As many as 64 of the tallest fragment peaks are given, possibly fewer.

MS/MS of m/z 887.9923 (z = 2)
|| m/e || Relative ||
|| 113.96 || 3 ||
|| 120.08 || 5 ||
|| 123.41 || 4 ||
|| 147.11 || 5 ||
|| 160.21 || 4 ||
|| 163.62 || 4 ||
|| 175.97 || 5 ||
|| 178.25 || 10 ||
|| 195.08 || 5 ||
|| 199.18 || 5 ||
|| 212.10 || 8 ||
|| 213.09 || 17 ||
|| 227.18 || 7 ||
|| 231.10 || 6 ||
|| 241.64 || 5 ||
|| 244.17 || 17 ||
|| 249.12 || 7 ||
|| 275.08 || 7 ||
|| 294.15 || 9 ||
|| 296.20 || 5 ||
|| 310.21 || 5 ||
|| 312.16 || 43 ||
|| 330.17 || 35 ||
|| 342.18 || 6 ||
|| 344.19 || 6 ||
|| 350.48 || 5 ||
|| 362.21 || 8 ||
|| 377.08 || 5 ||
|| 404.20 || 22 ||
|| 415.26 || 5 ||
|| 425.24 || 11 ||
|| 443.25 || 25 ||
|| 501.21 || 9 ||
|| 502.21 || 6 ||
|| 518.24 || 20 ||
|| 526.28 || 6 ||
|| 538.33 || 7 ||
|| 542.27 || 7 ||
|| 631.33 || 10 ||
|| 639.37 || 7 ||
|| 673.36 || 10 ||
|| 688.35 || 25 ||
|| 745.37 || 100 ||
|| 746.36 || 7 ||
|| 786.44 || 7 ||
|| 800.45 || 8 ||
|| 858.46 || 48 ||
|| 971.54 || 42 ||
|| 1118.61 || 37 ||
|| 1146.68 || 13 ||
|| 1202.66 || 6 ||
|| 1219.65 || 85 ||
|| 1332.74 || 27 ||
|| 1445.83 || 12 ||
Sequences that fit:
* ETVLITFLLGGINC(+57.02)PK [almost certain, 99%]
Theoretical neutral mass: 1773.9699 Da; Share of listed intensity explained: 82%; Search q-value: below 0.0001; Protein match: Staphylococcal nuclease domain-containing protein 1 (tsn-1, Q19328); Location: 546-561; Taxon: Caenorhabditis elegans; Observed mass: 1773.970 Da; Order not fixed by the main ion series: E1-T2
Peak annotations:
120.08: immonium F
147.11: y1
199.18: int. LI-CO
213.09: b2-H2O
227.18: int. LI
231.10: b2
244.17: y2
249.12: int. TF
275.08: int. NC(+57.02)
312.16: b3-H2O
330.17: b3
342.18: int. GGIN
362.21: int. ITF
404.20: y3
425.24: b4-H2O
443.25: b4
501.21: y4-NH3
518.24: y4
538.33: b5-H2O
631.33: y5
639.37: b6-H2O
688.35: y6
745.37: y7
786.44: b7-H2O
858.46: y8
971.54: y9
1118.61: y10
1219.65: y11
1332.74: y12
1445.83: y13

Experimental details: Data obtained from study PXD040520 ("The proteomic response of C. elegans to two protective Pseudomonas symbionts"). Sampled organism(s): Caenorhabditis elegans. Sample details: material: whole body; genotype: wild type; treatment: Pseudomonas lurida MYb11; time: 12 h post L4 (young adult); medium: peptone-free medium plates. Proteolysis was carried out with trypsin. Fragmentation: HCD; instrument: Orbitrap Fusion Lumos.